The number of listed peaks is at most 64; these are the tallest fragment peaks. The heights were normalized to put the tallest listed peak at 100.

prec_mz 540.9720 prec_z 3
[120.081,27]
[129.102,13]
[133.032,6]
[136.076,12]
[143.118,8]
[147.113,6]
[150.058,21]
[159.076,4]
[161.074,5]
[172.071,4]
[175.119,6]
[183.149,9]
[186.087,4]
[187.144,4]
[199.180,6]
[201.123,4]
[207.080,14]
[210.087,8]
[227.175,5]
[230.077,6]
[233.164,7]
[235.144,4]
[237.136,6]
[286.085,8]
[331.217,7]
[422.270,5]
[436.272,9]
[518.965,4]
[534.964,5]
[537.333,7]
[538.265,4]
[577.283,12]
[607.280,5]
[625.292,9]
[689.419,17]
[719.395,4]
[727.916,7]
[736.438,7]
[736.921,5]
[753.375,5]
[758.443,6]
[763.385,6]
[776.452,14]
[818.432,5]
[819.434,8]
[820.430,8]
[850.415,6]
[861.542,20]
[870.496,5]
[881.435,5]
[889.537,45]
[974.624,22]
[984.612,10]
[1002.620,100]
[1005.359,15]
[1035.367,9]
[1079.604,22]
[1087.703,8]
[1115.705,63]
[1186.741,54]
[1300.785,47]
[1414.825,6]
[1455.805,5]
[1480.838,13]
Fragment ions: 150.058 = y1 +M, 207.080 = y2 +G, 689.419 = b6, 776.452 = b7 +S, 889.537 = b8 +I, 1002.620 = b9 +L, 1115.705 = b10 +I, 1186.741 = b11 +A, 1300.785 = b12 +N, 1414.825 = b13 +N, 758.443 = b7-H2O, 984.612 = b9-H2O, 727.916 = b14-NH3 2+, 861.542 = a8, 974.624 = a9, 1087.703 = a10, 534.964 = precursor-H2O 3+, 172.071 = int(NG), 186.087 = int(AN), 199.180 = int(IL-CO), 201.123 = int(SI), 227.175 = int(IL)
Rank 1: GKRPIHSILIANNGM [99%]
Modifications: none
Bonds covered: 9 of 14
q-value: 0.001
Termini: one end was not made by the enzyme
Stretches of unproven order: G1-H6

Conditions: Species sampled: Arabidopsis thaliana. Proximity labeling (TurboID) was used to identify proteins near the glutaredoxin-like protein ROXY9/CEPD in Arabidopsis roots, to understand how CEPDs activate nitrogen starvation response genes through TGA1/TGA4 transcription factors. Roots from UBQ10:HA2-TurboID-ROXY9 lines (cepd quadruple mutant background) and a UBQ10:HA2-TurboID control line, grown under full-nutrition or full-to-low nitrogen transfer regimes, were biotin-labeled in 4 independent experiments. The sample: strain: Col-0; material: root; treatment: biotin 150 µM, 1 h; extract: streptavidin pull-down of biotinylated proteins. Proteins were digested with trypsin. MS used: Q Exactive HF. Processing: isotope clusters collapsed and converted to charge 1; other peaks left as measured.